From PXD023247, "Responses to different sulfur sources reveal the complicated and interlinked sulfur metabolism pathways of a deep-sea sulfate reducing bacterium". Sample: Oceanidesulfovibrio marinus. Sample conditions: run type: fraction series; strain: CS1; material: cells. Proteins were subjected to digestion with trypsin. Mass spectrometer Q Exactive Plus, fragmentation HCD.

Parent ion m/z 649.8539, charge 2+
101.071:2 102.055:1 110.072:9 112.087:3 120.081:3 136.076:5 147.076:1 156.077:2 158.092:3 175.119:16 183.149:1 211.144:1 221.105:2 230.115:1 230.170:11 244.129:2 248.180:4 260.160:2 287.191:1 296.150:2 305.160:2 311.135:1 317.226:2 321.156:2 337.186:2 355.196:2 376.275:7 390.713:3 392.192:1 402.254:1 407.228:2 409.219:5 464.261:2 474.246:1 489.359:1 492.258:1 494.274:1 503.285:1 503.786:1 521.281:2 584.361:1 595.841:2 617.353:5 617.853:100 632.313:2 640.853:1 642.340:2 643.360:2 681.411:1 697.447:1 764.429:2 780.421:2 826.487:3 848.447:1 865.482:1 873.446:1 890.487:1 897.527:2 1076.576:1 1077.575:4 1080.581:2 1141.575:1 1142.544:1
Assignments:
* 175.12 = y_1 +R
* 409.22 = y_3 +AY
* 764.43 = y_6 +ILE
* 865.48 = y_7 +T
* 287.19 = b_1 +(+229.16)-G
* 890.49 = b_6
* 158.09 = y_1-NH3
* 321.16 = y_2-NH3
* 392.19 = y_3-NH3
* 848.45 = y_7-NH3
* 584.36 = b_4-CH4SO
* 697.45 = b_5-CH4SO
* 826.49 = b_6-CH4SO
* 897.53 = b_7-CH4SO
* 617.85 = precursor-CH4SO++
* 640.85 = precursor-H2O++
* 102.06 = imm(E)
* 112.09 = imm(R-NH3)
* 136.08 = imm(Y)
* 230.17 = whole tag
Hits:
#1 (+229.16)-GM(+15.99)TILEAYR: 0.99
Formula: C54[13C]4H96N13[15N]O17S
Calculated monoisotopic mass: 1297.6903 Da
Mass error: +2.3 ppm
Cleavages seen: 5 of 8
Species: Oceanidesulfovibrio marinus
Precursor neutral mass: 1297.693 Da
Order not shown by the fragments: I4-E6, A7-Y8